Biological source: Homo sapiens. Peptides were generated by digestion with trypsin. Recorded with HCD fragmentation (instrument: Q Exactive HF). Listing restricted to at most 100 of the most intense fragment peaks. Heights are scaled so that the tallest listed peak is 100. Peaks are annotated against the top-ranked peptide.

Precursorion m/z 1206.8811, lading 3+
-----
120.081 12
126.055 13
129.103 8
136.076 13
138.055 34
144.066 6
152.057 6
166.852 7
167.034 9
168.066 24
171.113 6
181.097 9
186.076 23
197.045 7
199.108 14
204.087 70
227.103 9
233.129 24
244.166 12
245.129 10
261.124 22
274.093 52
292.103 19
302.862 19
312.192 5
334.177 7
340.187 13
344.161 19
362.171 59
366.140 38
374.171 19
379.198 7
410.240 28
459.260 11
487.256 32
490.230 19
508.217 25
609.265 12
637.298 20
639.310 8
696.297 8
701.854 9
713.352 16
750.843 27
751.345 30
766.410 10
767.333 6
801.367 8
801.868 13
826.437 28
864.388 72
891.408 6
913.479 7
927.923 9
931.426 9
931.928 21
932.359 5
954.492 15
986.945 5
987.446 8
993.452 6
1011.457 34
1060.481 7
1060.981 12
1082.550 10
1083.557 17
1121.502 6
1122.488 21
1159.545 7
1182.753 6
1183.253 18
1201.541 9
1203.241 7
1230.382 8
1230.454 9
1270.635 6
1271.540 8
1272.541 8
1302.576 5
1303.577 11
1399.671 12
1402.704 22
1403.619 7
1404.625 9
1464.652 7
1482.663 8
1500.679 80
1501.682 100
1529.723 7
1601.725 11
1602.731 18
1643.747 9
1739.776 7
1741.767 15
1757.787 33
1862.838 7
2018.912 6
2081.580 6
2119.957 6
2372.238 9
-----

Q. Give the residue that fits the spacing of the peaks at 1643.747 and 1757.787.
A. The two peaks differ by 114.040; this matches asparagine (N), residue mass 114.043.

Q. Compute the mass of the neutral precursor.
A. Computed: 3617.621 Da. Method: (m/z − 1.00728) × 3.

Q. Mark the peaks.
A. 244.166 is y2, 508.217 is y4, 609.265 is y5, 696.297 is y6, 767.333 is y7, 864.388 is y8, 1011.457 is y9, 1302.576 is y11, 1403.619 is y12, 1500.679 is y13, 750.843 is y13^2, 1601.725 is y14, 801.367 is y14^2, 931.426 is y16^2, 245.129 is b2, 374.171 is b3, 487.256 is b4, 713.352 is b6, 826.437 is b7, 954.492 is b8, 1082.550 is b9, 1270.635 is b11, 1399.671 is b12, 1643.747 is b14, 1757.787 is b15, 129.103 is y1-H2O, 410.240 is y4-H3PO4, 766.410 is y8-H3PO4, 913.479 is y9-H3PO4, 993.452 is y9-H2O, 1121.502 is y10-H2O, 1122.488 is y10-NH3, 1402.704 is y13-H3PO4, 1482.663 is y13-H2O, 701.854 is y13-H3PO4^2, 1739.776 is b15-H2O, 459.260 is a4, 340.187 is internal PEL, 344.161 is internal PYT-H2O, 362.171 is internal PYT, 490.230 is internal PTYQ, 637.298 is internal PTYQF, 120.081 is immonium F, 136.076 is immonium Y, 751.345 is y13^2 13C, 801.868 is y14^2 13C, 1404.625 is y12 13C, 1501.682 is y13 13C, 1602.731 is y14 13C

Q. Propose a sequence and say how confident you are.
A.
1. FPELPEIQQTSEEDNPYTPTYQFPASTPS[Phospho]PK [0.99]

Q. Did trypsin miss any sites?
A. It has none.

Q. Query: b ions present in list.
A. b2, b3, b4, b6, b7, b8, b9, b11, b12, b14 and b15.

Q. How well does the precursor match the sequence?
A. The m/z calculates to 1206.8782, so the error is +2.4 ppm.

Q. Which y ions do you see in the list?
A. y2, y4, y5, y6, y7, y8, y9, y11, y12, y13, y14 and y16.